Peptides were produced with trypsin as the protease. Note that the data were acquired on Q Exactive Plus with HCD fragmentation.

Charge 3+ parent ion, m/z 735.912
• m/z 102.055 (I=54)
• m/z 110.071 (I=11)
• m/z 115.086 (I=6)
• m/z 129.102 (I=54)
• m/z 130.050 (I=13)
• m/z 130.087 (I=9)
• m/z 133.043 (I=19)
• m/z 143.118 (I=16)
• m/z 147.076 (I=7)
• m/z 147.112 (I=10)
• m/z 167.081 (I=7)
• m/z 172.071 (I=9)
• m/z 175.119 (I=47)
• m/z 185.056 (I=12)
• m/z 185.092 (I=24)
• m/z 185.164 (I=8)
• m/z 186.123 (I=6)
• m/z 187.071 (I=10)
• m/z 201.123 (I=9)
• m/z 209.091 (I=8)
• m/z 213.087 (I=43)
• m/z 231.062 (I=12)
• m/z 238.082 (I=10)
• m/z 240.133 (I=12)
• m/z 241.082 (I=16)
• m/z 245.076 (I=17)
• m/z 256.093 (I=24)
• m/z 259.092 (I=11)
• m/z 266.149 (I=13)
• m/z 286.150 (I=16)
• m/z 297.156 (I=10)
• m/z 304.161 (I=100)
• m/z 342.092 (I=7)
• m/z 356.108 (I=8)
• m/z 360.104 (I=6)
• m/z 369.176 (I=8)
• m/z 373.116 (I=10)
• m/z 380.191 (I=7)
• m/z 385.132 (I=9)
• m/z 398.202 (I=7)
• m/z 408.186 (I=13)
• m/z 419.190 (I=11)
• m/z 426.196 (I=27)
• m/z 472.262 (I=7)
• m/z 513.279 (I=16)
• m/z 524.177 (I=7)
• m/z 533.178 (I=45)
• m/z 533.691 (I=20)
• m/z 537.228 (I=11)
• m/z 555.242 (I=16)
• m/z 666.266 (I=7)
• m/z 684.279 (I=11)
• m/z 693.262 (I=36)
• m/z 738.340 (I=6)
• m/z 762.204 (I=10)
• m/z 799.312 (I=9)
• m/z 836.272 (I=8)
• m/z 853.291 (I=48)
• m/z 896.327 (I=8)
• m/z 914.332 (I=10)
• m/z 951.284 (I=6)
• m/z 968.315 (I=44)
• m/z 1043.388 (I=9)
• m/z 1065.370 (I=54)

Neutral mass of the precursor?
2204.714 Da, calculated as (m/z − 1.00728) × 3.

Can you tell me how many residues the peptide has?
18 residues.

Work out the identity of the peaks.
175.119 y1 +R | 304.161 y2 +E | 419.190 y3 +D | 693.262 y5 +C(+57.02)N | 853.291 y6 +C(+57.02) | 968.315 y7 +D | 1065.370 y8 +P | 524.177 b5 | 286.150 y2-H2O | 836.272 y6-NH3 | 951.284 y7-NH3 | 240.133 b3-H3PO4 | 297.156 b4-H3PO4 | 426.196 b5-H3PO4 | 555.242 b6-H3PO4 | 684.279 b7-H3PO4 | 799.312 b8-H3PO4 | 914.332 b9-H3PO4 | 1043.388 b10-H3PO4 | 143.118 a2 | 185.092 internal-PD-CO | 187.071 internal-GE | 213.087 internal-PD | 231.062 internal-DD | 241.082 internal-EE-H2O | 245.076 internal-ED | 259.092 internal-EE | 342.092 internal-EDD-H2O | 360.104 internal-EDD | 373.116 internal-PDC(+57.02) | 102.055 imm(E) | 133.043 imm(C(cam))

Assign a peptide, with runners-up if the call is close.
GLS(+79.97)GEEEDDEPDC(+57.02)C(+57.02)NDER, probability 0.99

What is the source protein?
Putative ATP-dependent RNA helicase DHX57 (DHX57, Q6P158), residues 130 to 147.

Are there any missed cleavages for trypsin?
Missed cleavages: none.

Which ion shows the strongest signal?
The ion y2 gives the peak at m/z 304.161; it corresponds to the last 2 residues (ER), charge 1+.